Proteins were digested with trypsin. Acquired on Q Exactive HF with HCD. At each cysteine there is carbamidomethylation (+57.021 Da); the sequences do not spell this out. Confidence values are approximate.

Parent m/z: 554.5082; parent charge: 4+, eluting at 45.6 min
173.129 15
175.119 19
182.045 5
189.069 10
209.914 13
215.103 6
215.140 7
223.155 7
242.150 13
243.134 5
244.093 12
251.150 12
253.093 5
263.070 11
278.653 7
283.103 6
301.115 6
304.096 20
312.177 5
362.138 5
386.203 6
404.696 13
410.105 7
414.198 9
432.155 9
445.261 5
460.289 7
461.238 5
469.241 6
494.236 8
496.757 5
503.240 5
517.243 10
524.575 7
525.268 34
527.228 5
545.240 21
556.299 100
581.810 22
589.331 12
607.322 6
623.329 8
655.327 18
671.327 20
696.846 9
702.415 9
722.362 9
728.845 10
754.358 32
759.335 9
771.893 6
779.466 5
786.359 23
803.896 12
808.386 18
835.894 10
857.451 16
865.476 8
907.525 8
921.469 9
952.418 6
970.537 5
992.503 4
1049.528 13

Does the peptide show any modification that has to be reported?
Yep: oxidation on M9 and oxidation on M10.

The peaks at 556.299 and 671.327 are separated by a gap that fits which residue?
Gap: 115.028 | Match: aspartate (D) | Residue mass: 115.027

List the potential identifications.
MGDAGLVDM[Oxidation]M[Oxidation]LGALHDPFHR
Confidence in the match: 99%
Also possible: n/a

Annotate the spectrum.
| m/z | ion |
|---|---|
| 175.119 | y1 |
| 312.177 | y2 |
| 556.299 | y4 |
| 278.653 | y4++ |
| 671.327 | y5 |
| 808.386 | y6 |
| 404.696 | y6++ |
| 921.469 | y7 |
| 461.238 | y7++ |
| 992.503 | y8 |
| 496.757 | y8++ |
| 1049.528 | y9 |
| 525.268 | y9++ |
| 581.810 | y10++ |
| 655.327 | y11++ |
| 728.845 | y12++ |
| 786.359 | y13++ |
| 524.575 | y13+++ |
| 835.894 | y14++ |
| 189.069 | b2 |
| 304.096 | b3 |
| 432.155 | b5 |
| 545.240 | b6 |
| 759.335 | b8 |
| 952.418 | b18++ |
| 623.329 | y11-CH4SO++ |
| 696.846 | y12-CH4SO++ |
| 754.358 | y13-CH4SO++ |
| 803.896 | y14-CH4SO++ |
| 527.228 | b6-H2O |
| 517.243 | a6 |
| 215.103 | VD internal |
| 223.155 | LH-CO internal |
| 242.150 | AGL internal |
| 244.093 | GDA internal |
| 251.150 | LH internal |
| 253.093 | HD internal |
| 263.070 | DM[Oxidation] internal |
| 301.115 | GDAG internal |
| 362.138 | VDM[Oxidation] internal |
| 410.105 | DM[Oxidation]M[Oxidation] internal |